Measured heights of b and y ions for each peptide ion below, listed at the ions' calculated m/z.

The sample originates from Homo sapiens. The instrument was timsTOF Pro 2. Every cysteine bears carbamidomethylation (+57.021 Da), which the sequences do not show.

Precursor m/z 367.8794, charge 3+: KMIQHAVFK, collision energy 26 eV
294.181		5624 y2
355.194		7363 b6^2+
365.206		6738 y6^2+
373.227		5834 b3
393.250		6596 y3
404.729		6943 b7^2+
464.287		5971 y4
478.263		7987 b8^2+
487.268		7084 y8^2+
501.285		2986 b4
601.346		8817 y5
638.344		5971 b5
709.381		4514 b6
729.404		9999 y6
808.450		6039 b7
842.488		6113 y7

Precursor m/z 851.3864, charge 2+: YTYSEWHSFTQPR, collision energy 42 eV
265.118		6132 b2
272.172		8935 y2
400.230		5932 y3
501.278		4599 y4
515.214		7597 b4
644.256		5532 b5
648.346		7001 y5
735.378		9667 y6
830.336		2467 b6
872.437		9999 y7
967.394		5800 b7
1054.427		2734 b8
1058.517		8935 y8
1187.559		1267 y9
1274.591		5068 y10
1430.601		2333 b11
1437.655		3933 y11

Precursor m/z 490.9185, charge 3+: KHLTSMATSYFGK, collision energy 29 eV
266.161		3977 b2
351.203		3086 y3
379.245		2490 b3
385.205		5205 b7^2+
479.245		4685 b9^2+
480.293		4052 b4
514.266		3493 y4
567.325		3977 b5
601.298		9999 y5
671.827		3122 y12^2+
698.365		3718 b6
702.346		6689 y6
769.403		5615 b7
773.383		6616 y7
904.423		1041 y8
991.455		1933 y9

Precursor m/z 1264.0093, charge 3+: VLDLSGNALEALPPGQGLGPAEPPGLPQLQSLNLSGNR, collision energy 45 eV
346.183		6825 y3
433.215		3108 y4
546.299		5336 y5
660.342		2905 y6
663.860		4526 y12^2+
770.404		2837 b8
773.426		3986 y7
845.965		9999 y16^2+
860.458		7231 y8
883.488		3310 b9
910.487		5610 y17^2+
988.517		4257 y9
1012.531		810 b10
1023.042		6484 y20^2+
1083.568		4121 b11
1196.652		9662 b12
1297.688		8578 y26^2+
1389.749		5336 y28^2+
1390.758		2095 b14
1593.871		3581 y15
1690.923		1418 y16

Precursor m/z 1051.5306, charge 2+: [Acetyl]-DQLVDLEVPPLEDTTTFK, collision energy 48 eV
399.187		4392 b3
613.283		7743 b5
712.351		3872 y6
1051.531		9999 y9
1390.710		3352 b12
1489.778		4565 y13

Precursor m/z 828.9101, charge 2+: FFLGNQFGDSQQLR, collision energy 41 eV
288.203		5620 y2
295.144		3667 b2
408.228		1999 b3
416.262		4428 y3
465.250		2428 b4
544.320		3999 y4
579.293		3952 b5
631.352		4760 y5
707.351		9618 b6
746.379		3237 y6
803.401		5000 y7
854.420		4238 b7
911.441		2905 b8
950.469		9999 y8
1026.468		1904 b9
1078.528		2856 y9
1192.571		4428 y10
1249.592		3237 y11
1362.676		2142 y12
1369.617		3381 b12

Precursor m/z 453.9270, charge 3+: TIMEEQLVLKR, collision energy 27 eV
303.214		5883 y2
346.180		5043 b3
378.758		9999 y6^2+
416.298		9159 y3
507.801		7060 y8^2+
515.366		6220 y4
573.321		9999 y9^2+
628.450		5883 y5
756.509		7480 y6
885.552		4033 y7
1014.594		9496 y8

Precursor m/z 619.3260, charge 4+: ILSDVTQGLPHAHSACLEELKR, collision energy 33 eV
429.234		4367 b4
528.303		4367 b5
545.341		2578 y4
553.287		3999 y9^2+
725.865		2946 y12^2+
774.391		9999 y13^2+
814.430		3737 b8
859.444		3737 y15^2+
923.473		3051 y16^2+
947.498		6474 y7
965.478		4685 b18^2+
973.997		3420 y17^2+
1018.535		3474 y8
1081.045		4367 y19^2+
1086.541		2737 b20^2+
1242.626		1684 y10

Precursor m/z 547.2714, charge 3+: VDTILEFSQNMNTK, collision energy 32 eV
316.150		9901 b3
362.203		9999 y3
429.234		5961 b4
493.244		5576 y4
607.287		8940 y5
735.345		2212 y6
822.377		8749 y7
969.446		4135 y8
1098.488		3269 y9

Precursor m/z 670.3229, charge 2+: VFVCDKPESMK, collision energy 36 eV
247.144		6464 b2
346.213		5546 b3
591.281		4511 y5
719.376		1219 y6
834.403		9999 y7
994.433		3476 y8
1062.492		2256 b9
1093.502		2683 y9
1193.533		4389 b10